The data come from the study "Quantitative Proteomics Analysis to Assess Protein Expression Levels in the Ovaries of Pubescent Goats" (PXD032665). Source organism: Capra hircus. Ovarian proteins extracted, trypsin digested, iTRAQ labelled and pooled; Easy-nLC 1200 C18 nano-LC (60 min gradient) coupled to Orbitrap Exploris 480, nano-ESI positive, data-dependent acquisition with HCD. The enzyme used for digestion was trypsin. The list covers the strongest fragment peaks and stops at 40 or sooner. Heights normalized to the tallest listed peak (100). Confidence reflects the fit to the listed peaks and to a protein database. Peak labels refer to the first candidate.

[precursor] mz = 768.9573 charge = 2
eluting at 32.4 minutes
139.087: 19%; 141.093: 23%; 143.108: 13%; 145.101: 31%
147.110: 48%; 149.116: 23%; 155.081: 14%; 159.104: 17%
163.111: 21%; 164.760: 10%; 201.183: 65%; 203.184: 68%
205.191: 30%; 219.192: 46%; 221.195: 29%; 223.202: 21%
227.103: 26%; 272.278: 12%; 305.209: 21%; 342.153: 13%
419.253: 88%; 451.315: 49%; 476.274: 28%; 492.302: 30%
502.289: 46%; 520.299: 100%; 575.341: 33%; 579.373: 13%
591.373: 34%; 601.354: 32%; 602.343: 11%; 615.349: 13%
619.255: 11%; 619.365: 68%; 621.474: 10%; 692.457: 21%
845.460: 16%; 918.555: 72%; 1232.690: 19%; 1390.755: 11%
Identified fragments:
451.315 → y1 +K[+304.2054]
579.373 → y2 +Q
692.457 → y3 +L
918.555 → y5 +PE
419.253 → b1 +[+304.2054]-N
520.299 → b2 +T
619.365 → b3 +V
845.460 → b5 +PE
502.289 → b2-H2O
601.354 → b3-H2O
602.343 → b3-NH3
492.302 → a2
591.373 → a3
227.103 → internal PE
305.209 → whole tag
Best hit: [+304.2054]-NTVPELQK[+304.2054] (0.99)
Modifications: an iTRAQ 8-plex tag on the N-terminus and an iTRAQ 8-plex tag on K8
Elemental formula: C54[13C]14H117N17[15N]2O20
Intensity explained: 50%
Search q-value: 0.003
Precursor neutral mass: 1535.900 Da
Stretches of unproven order: P4-E5